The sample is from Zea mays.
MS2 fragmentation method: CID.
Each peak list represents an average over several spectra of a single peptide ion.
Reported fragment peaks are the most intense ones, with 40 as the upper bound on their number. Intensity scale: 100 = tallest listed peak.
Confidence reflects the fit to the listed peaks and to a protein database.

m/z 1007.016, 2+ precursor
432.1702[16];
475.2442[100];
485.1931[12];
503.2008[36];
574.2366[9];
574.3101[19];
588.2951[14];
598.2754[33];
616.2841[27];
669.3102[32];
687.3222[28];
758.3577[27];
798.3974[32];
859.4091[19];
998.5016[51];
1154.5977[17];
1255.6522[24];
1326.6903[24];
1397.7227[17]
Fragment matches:
ion	m/z
y5	475.24
y6 +V	574.31
y8 +SH	798.40
y10 +SI	998.50
y12 +GV	1154.60
y13 +T	1255.65
y14 +A	1326.69
y15 +A	1397.72
b4	432.17
b5 +A	503.20
b6 +L	616.28
b7 +A	687.32
b8 +A	758.36
b9 +T	859.41
b5-H2O	485.19
b6-H2O	598.28
b7-H2O	669.31
a6	588.30
First choice: SSQEALAATGVSISHVPSSGK - 99%
Modified residues: none
Calculated mass: 2012.0174 Da
Residues the ladder does not order: S1-E4, G10-V11, S12-I13, S14-H15, P17-K21